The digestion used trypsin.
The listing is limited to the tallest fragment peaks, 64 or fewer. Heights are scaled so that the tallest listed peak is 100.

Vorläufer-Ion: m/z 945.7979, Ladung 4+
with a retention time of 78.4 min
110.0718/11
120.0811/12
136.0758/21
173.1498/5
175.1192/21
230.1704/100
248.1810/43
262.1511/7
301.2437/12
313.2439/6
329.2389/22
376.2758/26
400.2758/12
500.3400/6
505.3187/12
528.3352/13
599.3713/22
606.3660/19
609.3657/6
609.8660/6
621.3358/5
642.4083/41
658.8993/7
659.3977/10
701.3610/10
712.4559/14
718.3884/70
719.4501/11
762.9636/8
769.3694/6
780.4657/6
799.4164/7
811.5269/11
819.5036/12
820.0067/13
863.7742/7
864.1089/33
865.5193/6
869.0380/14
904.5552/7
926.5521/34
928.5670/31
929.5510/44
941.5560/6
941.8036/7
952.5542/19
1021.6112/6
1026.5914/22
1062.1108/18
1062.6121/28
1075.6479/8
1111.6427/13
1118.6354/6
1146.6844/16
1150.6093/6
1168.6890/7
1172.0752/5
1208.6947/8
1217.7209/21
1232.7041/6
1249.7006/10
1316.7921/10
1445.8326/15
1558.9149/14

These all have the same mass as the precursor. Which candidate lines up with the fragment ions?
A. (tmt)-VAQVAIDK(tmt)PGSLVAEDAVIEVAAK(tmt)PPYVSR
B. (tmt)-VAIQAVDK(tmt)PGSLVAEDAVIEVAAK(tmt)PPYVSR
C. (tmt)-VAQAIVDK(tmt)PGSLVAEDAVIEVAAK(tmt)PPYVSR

C fits best. Per candidate, the matched b and y ions number 28 for A, 28 for B and 30 for C.

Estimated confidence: secure
Explained peaks:
imm Y 136.0758
y1 175.1192
tag ion 230.1704
y2 262.1511
a1 301.2437
b1 329.2389
b2 400.2758
a3 500.3400
b3 528.3352
b4 599.3713
y9++ 609.3657
y9++ 13C 609.8660
y5 621.3358
b8++ 642.4083
y10++ 658.8993
y10++ 13C 659.3977
y6-NH3 701.3610
b5 712.4559
y6 718.3884
b10++ 719.4501
b11++ 762.9636
b6 811.5269
b12++ 819.5036
b12++ 13C 820.0067
b13++ 869.0380
b14++ 904.5552
b7 926.5521
b24+++ 1021.6112
b16++ 1026.5914
b17++ 1062.1108
b17++ 13C 1062.6121
y7 1075.6479
b18++ 1111.6427
y8 1146.6844
y9 1217.7209
b20++ 1232.7041
y10 1316.7921
y11 1445.8326
y12 1558.9149